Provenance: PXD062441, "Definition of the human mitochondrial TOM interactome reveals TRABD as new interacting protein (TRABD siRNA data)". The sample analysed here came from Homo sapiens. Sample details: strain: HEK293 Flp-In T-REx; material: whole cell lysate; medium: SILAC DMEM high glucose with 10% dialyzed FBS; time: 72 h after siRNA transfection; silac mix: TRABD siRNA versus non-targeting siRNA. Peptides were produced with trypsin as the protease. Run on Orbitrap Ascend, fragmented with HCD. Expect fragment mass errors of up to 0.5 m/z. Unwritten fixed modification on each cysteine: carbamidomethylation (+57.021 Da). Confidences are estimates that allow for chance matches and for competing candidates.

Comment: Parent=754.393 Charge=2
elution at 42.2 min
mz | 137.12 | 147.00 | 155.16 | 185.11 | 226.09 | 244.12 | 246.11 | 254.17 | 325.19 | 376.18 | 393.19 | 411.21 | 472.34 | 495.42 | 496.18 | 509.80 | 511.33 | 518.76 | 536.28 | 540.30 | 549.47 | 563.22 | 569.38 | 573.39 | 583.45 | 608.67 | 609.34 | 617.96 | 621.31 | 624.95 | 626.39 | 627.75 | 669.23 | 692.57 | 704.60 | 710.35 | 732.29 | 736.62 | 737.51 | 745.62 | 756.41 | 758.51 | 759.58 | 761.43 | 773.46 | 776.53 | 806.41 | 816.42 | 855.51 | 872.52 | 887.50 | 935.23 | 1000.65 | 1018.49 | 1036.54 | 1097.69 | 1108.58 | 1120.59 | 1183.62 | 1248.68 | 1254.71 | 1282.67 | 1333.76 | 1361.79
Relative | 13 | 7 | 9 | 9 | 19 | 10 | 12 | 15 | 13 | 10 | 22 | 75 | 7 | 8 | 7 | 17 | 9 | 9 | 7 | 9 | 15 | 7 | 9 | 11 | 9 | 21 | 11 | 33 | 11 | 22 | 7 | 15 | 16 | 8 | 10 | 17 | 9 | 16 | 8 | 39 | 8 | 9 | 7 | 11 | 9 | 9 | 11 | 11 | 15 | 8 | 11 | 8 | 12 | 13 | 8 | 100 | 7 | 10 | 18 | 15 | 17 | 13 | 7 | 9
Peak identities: 155.16 = y1 +K[+8.0142], 226.09 = y2 +A, 325.19 = y3 +V, 472.34 = y4 +F, 573.39 = y5 +T, 816.42 = y7 +NE, 887.50 = y8 +A, 1000.65 = y9 +L, 1097.69 = y10 +P, 549.47 = y10++, 617.96 = y11++ +H, 411.21 = b3 +CLH, 621.31 = b5 +PL, 692.57 = b6 +A, 806.41 = b7 +N, 1036.54 = b9 +ET, 518.76 = b9++, 1183.62 = b10 +F, 1282.67 = b11 +V, 137.12 = y1-H2O, 393.19 = b3-H2O, 1018.49 = b9-H2O, 246.11 = a2, 1254.71 = a11, 745.62 = precursor-H2O++
Best hit: CLHPLANETFVAK[+8.0142]
How sure: high, 99%
Modified residues: a heavy SILAC label on K13
Formula: C61[13C]6H106N16[15N]2O19S
Calculated monoisotopic mass: 1506.7744 Da
Share of listed intensity explained: 55%
Cleavages seen: 11 of 12
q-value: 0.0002
From protein: Four and a half LIM domains protein 1 (FHL1, Q13642)
Residues: 71-83
Organism: Homo sapiens